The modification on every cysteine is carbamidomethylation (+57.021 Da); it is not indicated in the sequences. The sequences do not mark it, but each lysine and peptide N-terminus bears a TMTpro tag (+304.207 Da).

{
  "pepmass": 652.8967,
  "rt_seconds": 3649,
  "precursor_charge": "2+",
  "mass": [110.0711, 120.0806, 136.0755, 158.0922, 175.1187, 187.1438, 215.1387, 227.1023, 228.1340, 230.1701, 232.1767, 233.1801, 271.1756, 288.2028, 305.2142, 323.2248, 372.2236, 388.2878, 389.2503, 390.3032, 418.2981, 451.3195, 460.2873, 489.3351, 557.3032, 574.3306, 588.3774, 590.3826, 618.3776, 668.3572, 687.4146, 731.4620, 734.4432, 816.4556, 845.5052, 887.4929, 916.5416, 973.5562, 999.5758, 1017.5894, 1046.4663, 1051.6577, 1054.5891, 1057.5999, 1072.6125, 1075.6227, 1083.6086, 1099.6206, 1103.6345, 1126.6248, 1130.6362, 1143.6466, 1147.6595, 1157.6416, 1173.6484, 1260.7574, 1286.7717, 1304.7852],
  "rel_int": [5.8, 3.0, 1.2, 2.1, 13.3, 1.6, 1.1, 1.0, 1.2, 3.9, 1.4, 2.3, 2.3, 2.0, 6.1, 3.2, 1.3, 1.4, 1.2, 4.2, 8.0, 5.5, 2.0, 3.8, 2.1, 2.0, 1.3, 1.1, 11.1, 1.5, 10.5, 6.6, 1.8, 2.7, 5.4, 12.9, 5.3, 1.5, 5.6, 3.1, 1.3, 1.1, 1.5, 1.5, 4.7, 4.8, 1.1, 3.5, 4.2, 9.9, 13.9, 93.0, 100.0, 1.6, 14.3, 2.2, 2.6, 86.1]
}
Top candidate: IAELNATIR
Match probability: 99%
Precursor error: +0.3 ppm
Share of listed intensity explained: 40%
From protein: Janus kinase and microtubule interacting protein 2 (Jakmip2, A0A0G2JT21)
Residues the ladder does not order: none
Ion assignments: 158.09 = y1-17; 175.12 = y1; 271.18 = y2-17; 288.20 = y2; 305.21 = whole tag; 372.22 = y3-17; 389.25 = y3; 390.30 = a1; 418.30 = b1; 460.29 = y4; 489.34 = b2; 557.30 = y5-17; 574.33 = y5; 590.38 = a3; 618.38 = b3; 687.41 = y6; 731.46 = b4; 816.46 = y7; 845.51 = b5; 887.49 = y8; 916.54 = b6; 999.58 = b7-18; 1017.59 = b7; 1304.79 = prec

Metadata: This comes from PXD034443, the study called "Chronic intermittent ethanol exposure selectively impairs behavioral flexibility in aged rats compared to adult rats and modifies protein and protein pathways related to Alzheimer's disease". The sample comes from Rattus norvegicus. Protein digestion was performed with trypsin. Tandem mass spectra were obtained on Q Exactive HF.